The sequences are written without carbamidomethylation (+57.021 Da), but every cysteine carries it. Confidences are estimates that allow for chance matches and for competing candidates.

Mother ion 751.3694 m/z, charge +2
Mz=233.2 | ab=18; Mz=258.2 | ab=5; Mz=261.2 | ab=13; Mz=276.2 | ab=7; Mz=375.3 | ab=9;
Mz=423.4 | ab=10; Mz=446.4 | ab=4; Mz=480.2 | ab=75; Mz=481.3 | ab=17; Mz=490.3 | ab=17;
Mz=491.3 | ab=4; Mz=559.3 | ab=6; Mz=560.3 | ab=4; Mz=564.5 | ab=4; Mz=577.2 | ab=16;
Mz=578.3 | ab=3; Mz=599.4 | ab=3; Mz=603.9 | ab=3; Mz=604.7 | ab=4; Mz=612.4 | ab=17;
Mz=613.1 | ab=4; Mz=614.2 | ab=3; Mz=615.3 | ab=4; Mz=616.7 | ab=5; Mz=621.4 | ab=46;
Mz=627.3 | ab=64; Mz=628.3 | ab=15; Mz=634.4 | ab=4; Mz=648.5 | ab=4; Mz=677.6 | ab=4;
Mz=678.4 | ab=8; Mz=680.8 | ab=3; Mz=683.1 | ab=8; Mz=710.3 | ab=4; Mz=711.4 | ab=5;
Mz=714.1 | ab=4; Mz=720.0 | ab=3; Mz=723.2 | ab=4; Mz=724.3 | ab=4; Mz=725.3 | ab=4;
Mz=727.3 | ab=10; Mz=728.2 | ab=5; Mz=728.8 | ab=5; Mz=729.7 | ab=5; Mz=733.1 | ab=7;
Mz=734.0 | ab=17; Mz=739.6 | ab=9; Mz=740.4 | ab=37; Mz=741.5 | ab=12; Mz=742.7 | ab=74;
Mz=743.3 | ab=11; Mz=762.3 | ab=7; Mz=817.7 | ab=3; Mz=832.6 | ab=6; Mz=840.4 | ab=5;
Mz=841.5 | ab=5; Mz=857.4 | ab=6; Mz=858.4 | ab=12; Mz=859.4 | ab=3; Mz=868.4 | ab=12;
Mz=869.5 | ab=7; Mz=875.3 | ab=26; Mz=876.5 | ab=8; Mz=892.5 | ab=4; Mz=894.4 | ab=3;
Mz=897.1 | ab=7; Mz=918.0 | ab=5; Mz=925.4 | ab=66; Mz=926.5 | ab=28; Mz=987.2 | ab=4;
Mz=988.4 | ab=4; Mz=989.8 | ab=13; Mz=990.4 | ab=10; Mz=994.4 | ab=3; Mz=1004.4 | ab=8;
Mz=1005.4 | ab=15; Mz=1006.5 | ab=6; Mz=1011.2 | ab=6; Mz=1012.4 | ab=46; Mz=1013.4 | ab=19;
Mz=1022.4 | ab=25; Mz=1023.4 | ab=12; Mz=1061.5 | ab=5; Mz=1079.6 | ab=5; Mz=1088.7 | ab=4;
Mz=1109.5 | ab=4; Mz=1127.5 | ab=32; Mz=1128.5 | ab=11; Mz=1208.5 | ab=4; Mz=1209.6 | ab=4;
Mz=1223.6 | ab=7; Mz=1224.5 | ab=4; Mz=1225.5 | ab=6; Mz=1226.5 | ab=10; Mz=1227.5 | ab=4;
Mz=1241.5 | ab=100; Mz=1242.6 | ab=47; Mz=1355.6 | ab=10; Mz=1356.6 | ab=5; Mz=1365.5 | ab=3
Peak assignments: 276.2 = y2 +EK, 423.4 = y3 +F, 480.2 = y4 +G, 627.3 = y5 +F, 740.4 = y6 +L, 868.4 = y7 +Q, 925.4 = y8 +G, 1012.4 = y9 +S, 1127.5 = y10 +D, 1241.5 = y11 +N, 621.4 = y11^2, 261.2 = b2 +FI, 375.3 = b3 +N, 490.3 = b4 +D, 577.2 = b5 +S, 634.4 = b6 +G, 762.3 = b7 +Q, 875.3 = b8 +L, 1022.4 = b9 +F, 1079.6 = b10 +G, 1226.5 = b11 +F, 1355.6 = b12 +E, 258.2 = y2-H2O, 1109.5 = y10-H2O, 1223.6 = y11-H2O, 612.4 = y11-H2O^2, 559.3 = b5-H2O, 857.4 = b8-H2O, 858.4 = b8-NH3, 1004.4 = b9-H2O, 1005.4 = b9-NH3, 1061.5 = b10-H2O, 1208.5 = b11-H2O, 233.2 = a2, 742.7 = precursor-H2O^2, 743.3 = precursor-NH3^2, 481.3 = y4 iso1, 491.3 = b4 iso1, 578.3 = b5 iso1, 628.3 = y5 iso1, 741.5 = y6 iso1, 859.4 = b8-NH3 iso1, 869.5 = y7 iso1, 876.5 = b8 iso1, 926.5 = y8 iso1, 1006.5 = b9-NH3 iso1, 1013.4 = y9 iso1, 1023.4 = b9 iso1, 1128.5 = y10 iso1, 1227.5 = b11 iso1, 1242.6 = y11 iso1, 1356.6 = b12 iso1
Best hit: FINDSGQLFGFEK
Estimated confidence: 0.99
PTMs: none | Chemical formula: C70H100N16O21 | Theoretical neutral mass: 1500.7249 Da | Precursor error: -0.4 ppm | Explained intensity: 80% | Bond coverage: 11 of 12 | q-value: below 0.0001 | Observed mass: 1500.724 Da | Order taken from the database: F1-I2

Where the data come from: Species of origin: Magallana gigas. Sample conditions: material: gill mitochondria; extract: phosphoprotein-enriched mitochondrial proteins. For digestion, trypsin was used. Fragmentation used: CID. Low-resolution MS/MS; allow 0.5 m/z on fragment masses.